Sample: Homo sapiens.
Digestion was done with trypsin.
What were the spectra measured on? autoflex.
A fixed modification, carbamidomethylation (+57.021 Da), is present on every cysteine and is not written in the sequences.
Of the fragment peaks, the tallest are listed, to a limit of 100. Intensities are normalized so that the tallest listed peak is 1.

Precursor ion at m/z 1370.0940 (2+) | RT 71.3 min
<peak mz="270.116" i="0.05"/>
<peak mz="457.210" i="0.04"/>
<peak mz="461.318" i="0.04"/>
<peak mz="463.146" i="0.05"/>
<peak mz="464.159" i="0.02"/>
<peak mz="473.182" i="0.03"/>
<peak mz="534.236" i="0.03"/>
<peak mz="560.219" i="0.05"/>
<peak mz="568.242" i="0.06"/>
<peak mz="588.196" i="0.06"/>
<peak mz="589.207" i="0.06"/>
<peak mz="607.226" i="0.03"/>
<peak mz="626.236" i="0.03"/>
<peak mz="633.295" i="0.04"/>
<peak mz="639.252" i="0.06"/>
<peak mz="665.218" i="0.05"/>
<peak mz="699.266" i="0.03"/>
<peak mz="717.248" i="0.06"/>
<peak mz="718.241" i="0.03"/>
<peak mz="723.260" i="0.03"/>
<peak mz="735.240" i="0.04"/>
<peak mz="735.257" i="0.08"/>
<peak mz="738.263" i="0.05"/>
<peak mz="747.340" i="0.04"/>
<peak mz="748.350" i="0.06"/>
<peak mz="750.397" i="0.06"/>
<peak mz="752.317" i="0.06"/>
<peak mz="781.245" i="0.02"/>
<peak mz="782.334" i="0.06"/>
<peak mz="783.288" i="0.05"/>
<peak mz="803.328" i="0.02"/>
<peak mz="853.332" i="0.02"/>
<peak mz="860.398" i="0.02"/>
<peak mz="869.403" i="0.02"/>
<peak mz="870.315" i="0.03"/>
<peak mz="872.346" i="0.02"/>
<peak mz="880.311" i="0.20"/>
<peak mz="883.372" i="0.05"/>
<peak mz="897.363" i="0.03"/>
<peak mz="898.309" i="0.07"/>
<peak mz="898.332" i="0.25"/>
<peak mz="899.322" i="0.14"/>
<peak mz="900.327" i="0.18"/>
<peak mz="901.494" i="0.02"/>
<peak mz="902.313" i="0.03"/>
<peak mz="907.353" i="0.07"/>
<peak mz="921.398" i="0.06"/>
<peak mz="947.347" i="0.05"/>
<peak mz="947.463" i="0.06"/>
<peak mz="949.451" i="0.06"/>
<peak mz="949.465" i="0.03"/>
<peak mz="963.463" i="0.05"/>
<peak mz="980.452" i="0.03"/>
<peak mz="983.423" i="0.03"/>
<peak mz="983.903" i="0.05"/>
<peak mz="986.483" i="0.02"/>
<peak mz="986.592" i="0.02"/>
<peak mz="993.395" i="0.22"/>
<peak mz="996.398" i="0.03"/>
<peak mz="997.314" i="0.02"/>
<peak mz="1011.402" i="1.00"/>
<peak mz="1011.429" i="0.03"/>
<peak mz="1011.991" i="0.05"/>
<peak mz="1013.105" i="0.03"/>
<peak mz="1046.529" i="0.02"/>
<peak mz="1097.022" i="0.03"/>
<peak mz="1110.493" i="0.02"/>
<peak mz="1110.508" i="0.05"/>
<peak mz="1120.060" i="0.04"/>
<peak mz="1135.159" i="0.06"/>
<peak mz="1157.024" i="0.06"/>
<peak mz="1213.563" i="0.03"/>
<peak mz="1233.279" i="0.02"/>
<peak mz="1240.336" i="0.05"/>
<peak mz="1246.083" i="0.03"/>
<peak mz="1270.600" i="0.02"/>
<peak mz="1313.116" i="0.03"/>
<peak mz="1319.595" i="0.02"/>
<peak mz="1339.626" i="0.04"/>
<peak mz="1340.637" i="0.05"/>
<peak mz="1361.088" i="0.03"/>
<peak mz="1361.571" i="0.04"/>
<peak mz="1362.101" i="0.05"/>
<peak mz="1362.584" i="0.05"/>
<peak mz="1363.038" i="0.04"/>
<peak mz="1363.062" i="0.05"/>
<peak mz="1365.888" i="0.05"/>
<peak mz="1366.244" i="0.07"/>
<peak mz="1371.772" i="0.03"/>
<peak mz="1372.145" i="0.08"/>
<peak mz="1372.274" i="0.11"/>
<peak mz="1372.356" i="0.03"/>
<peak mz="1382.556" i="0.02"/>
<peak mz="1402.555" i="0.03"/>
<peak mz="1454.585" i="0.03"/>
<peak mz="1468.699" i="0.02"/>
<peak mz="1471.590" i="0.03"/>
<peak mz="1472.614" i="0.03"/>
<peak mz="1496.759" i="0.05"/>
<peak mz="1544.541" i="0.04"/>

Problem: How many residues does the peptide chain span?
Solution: A total of 25 residues.

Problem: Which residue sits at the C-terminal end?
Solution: H = histidine.

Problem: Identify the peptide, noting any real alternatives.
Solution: DGSCSVEYIPYEAGTYSLNVTYGGH
Confidence in the match: 99%
Other candidates: nothing close

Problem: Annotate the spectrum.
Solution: y3 (270.116), y5 (534.236), y6 (633.295), b7-H2O (717.248), b7 (735.257), y7 (747.340), b8-H2O (880.311), b8 (898.332), y9 (947.463), b9-H2O (993.395), b9 (1011.402), y10 (1110.508), y13 (1339.626), y13 13C (1340.637), p-H2O²⁺ (1361.088), p-NH3²⁺ (1361.571), b12-H2O (1382.556), y14 (1468.699), b13 (1471.590)

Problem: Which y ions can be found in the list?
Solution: y3, y5, y6, y7, y9, y10, y13 and y14.

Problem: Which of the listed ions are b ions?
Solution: b7, b8, b9 and b13.

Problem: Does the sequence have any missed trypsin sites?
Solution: Missed cleavages: none.